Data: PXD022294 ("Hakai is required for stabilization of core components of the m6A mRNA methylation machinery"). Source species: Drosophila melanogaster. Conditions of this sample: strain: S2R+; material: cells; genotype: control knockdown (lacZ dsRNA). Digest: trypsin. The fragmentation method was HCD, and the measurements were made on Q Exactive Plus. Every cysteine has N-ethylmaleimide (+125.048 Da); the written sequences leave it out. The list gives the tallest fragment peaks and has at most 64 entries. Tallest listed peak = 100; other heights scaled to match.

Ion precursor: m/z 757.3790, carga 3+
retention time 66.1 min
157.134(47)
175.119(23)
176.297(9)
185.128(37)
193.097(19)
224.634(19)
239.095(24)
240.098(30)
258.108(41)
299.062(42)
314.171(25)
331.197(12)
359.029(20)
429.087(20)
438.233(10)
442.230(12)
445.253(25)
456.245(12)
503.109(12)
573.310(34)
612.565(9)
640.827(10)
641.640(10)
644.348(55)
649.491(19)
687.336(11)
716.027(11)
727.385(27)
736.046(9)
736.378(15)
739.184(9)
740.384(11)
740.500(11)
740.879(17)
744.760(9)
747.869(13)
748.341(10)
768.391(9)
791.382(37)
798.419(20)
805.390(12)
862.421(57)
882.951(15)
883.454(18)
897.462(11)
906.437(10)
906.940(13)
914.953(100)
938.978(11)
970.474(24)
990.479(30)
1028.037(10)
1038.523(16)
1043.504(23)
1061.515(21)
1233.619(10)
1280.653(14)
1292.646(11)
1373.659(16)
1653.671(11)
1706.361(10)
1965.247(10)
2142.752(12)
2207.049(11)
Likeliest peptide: AIEQPEKTPSQAQAM[+15.9949]AQAQAR, probability 0.99
PTMs: oxidation on M15 | Chemical formula: C93H156N30O34S | Theoretical neutral mass: 2269.1121 Da | Mass error: +1.4 ppm | Explained intensity: 65% | Cleavages seen: 12 of 20 | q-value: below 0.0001 | From protein: Ubiquitin carboxyl-terminal hydrolase 16/45 (Usp16-45, Q9W4C3) | Position in protein: 811-831 | Protein's organism: Drosophila melanogaster | Stretches of unproven order: A1-I2, P5-T8, P9-Q11, A18-A20
Fragment matches: 157.134 a2, 175.119 y1, 185.128 b2, 240.098 internal EQ-H2O, 258.108 internal EQ, 314.171 b3, 442.230 b4, 445.253 y4, 456.245 internal PEKT, 573.310 y5, 640.827 b12++, 644.348 y6, 687.336 y13++, 727.385 y7-CH4SO, 736.046 p-CH4SO+++, 736.378 p-CH4SO+++ 13C, 791.382 y7, 798.419 y8-CH4SO, 862.421 y8, 882.951 y17-CH4SO++, 883.454 y17-CH4SO++ 13C, 897.462 b8, 906.437 y17-NH3++, 906.940 y17-NH3++ 13C, 914.953 y17++, 970.474 y18-NH3++, 990.479 y9, 1043.504 y19++, 1061.515 y10, 1280.653 b12, 1373.659 y13